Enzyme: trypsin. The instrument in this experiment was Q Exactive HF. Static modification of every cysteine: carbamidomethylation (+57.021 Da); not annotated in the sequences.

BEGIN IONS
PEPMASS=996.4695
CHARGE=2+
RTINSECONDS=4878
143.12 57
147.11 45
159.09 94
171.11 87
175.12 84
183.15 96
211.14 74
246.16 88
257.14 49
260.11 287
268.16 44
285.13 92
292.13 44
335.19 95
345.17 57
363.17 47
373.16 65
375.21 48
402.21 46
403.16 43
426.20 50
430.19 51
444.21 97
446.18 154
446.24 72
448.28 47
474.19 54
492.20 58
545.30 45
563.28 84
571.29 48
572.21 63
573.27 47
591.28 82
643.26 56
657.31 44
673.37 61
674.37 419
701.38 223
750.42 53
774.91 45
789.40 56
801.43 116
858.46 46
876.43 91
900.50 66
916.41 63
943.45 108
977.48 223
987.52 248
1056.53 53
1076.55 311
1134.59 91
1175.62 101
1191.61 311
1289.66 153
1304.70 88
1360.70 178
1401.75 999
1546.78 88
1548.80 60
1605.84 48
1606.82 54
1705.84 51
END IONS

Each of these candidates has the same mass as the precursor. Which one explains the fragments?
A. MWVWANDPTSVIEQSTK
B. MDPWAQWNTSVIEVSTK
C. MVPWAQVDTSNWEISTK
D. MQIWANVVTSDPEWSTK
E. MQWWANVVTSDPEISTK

Option E. Tally of matched b and y ions: 4 for A, 2 for B, 3 for C, 3 for D and 15 for E.

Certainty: 90%
Peak identities: 674.37 = y6, 1076.55 = y10, 260.11 = b2, 977.48 = y9, 1360.70 = y13, 446.18 = b3, 1289.66 = y12, 1175.62 = y11, 335.19 = y3, 159.09 = imm. W, 876.43 = y8, 1546.78 = y14, 916.41 = b7, 789.40 = y7, 448.28 = y4, 147.11 = y1